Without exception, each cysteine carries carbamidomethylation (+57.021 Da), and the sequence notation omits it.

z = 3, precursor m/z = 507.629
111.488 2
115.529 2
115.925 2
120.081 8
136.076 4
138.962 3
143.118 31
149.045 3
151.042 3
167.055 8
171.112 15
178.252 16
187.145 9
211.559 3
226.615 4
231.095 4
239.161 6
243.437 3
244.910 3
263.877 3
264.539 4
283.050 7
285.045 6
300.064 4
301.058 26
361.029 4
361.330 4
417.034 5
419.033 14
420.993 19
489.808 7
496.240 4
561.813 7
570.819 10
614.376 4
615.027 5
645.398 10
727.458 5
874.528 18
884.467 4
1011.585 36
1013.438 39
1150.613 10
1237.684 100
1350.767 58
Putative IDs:
* GLLPEHFLFLAQK(+8) (prob. 0.99)
Mods: a heavy SILAC label on K13 | Formula: C68[13C]6H113N15[15N]2O17 | Calculated monoisotopic mass: 1519.8642 Da | Bonds covered: 7 of 12 | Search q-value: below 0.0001 | Protein's organism: Homo sapiens | Observed mass: 1519.865 Da | Order not fixed by the main ion series: G1-L2, F9-K13
Labelled peaks:
- y5, 614.376
- y6, 727.458
- y7, 874.528
- y8, 1011.585
- y9++, 570.819
- y10, 1237.684
- y11, 1350.767
- b2, 171.112
- y9-H2O++, 561.813
- a2, 143.118
- imm(F), 120.081

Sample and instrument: The biological material was derived from Homo sapiens. Jurkat-PD-1-OST cells mixed with SILAC heavy (Lys8/Arg10) Raji cells plus SEE, lysed in n-dodecyl-β-maltoside, Strep-Tactin affinity purification, trypsin digestion; Orbitrap Fusion Lumos HCD data-dependent acquisition. Sample details: strain: Jurkat T cells with heavy-labelled Raji B cells; material: PD-1-OST affinity-purified complexes from cell lysate; extract: Strep-Tactin affinity purification. Peptides were produced with trypsin as the protease. Acquired on Orbitrap Fusion Lumos. Charge deconvolution was applied to those fragments whose charge was readable.